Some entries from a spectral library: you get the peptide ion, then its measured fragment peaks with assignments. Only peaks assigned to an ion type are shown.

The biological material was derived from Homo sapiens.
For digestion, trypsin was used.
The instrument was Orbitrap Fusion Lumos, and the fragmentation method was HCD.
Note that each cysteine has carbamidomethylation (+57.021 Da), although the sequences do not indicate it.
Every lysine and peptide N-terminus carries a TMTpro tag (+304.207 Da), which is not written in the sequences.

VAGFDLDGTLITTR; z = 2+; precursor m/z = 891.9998
1379.717; 48% (y13) | 1308.680; 22% (y12) | 1293.702; 6% (b10) | 1251.659; 6% (y11) |
1180.618; 7% (b9) | 1162.608; 5% (b9-H2O) | 1104.589; 8% (y10) | 1022.548; 27% (b7) |
989.562; 42% (y9) | 907.522; 5% (b6) | 882.994; 6% (p-H2O++) | 876.479; 6% (y8) |
794.437; 23% (b5) | 761.451; 100% (y7) | 679.411; 6% (b4) | 532.341; 6% (b3) |
475.320; 15% (b2) | 404.283; 44% (b1) | 377.214; 5% (y3) | 376.288; 17% (a1) |
305.214; 13% (intact tag) | 175.119; 10% (y1)
Reliability: firm, 99%

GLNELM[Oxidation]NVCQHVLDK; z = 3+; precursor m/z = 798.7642
1203.648; 13% (y7) | 1028.571; 13% (b7-CH4SO) | 915.557; 31% (y5) | 831.490; 42% (b5) |
778.500; 51% (y4) | 718.406; 39% (b4) | 679.431; 100% (y3) | 589.362; 16% (b3) |
566.347; 37% (y2) | 475.320; 16% (b2) | 458.282; 13% (y5++) | 451.320; 92% (y1) |
305.215; 13% (intact tag) | 110.071; 41% (immonium H)
Reliability: firm, 98%